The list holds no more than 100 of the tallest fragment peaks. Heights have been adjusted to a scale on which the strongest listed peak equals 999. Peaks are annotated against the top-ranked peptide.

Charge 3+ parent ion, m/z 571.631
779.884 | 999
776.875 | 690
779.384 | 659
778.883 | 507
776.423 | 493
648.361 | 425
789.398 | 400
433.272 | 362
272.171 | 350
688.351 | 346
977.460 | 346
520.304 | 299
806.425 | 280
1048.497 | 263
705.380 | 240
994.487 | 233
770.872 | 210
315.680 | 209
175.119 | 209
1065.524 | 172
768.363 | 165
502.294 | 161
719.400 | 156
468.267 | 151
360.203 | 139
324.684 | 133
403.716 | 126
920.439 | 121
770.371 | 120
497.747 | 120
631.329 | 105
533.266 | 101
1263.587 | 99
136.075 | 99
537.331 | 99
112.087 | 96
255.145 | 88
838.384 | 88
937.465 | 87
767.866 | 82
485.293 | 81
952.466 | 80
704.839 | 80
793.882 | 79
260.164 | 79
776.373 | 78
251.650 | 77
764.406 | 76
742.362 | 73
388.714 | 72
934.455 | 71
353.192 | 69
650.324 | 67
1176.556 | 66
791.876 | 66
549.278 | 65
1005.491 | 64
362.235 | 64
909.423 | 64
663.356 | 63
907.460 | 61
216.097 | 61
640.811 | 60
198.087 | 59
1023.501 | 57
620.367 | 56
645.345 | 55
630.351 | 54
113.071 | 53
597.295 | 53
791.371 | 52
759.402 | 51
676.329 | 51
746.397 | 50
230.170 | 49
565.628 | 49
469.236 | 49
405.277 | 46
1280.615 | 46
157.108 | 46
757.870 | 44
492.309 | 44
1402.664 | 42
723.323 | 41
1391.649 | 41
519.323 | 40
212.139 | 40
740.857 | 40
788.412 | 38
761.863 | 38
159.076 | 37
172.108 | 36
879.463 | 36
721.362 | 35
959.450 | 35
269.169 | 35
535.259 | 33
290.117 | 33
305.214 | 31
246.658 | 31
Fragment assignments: 175.119 (y1) | 272.171 (y2) | 485.293 (y4) | 324.684 (y5++) | 705.380 (y6) | 353.192 (y6++) | 806.425 (y7) | 403.716 (y7++) | 937.465 (y8) | 469.236 (y8++) | 994.487 (y9) | 497.747 (y9++) | 533.266 (y10++) | 597.295 (y11++) | 1280.615 (y12) | 640.811 (y12++) | 676.329 (y13++) | 362.235 (b1) | 433.272 (b2) | 520.304 (b3) | 648.361 (b4) | 719.400 (b5) | 776.423 (b6) | 907.460 (b7) | 1065.524 (b9) | 721.362 (b12++) | 157.108 (y1-H2O) | 255.145 (y2-NH3) | 468.267 (y4-NH3) | 688.351 (y6-NH3) | 788.412 (y7-H2O) | 789.398 (y7-NH3) | 920.439 (y8-NH3) | 977.460 (y9-NH3) | 1176.556 (y11-NH3) | 1263.587 (y12-NH3) | 502.294 (b3-H2O) | 630.351 (b4-H2O) | 631.329 (b4-NH3) | 1048.497 (b9-NH3) | 405.277 (a2) | 492.309 (a3) | 620.367 (a4) | 879.463 (a7) | 565.628 (precursor-H2O+++) | 159.076 (AS internal) | 198.087 (SQ-H2O internal) | 216.097 (SQ internal) | 290.117 (GMT internal) | 112.087 (immonium R-NH3) | 136.075 (immonium Y) | 305.214 (cleaved tag)
Likeliest peptide: [+304.2071]-GASQAGMTGYGRPR - 0.99
Modifications: a TMTpro tag on the N-terminus
Formula: C65[13C]7H118N22[15N]2O22S
Theoretical neutral mass: 1711.8749 Da
Cleavages seen: 12 of 13
Observed mass: 1711.871 Da
Order not fixed by the main ion series: G11-R12

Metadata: Sampled organism(s): Homo sapiens. Proteolysis: trypsin. The instrument was Orbitrap Exploris 480, and the fragmentation method was HCD.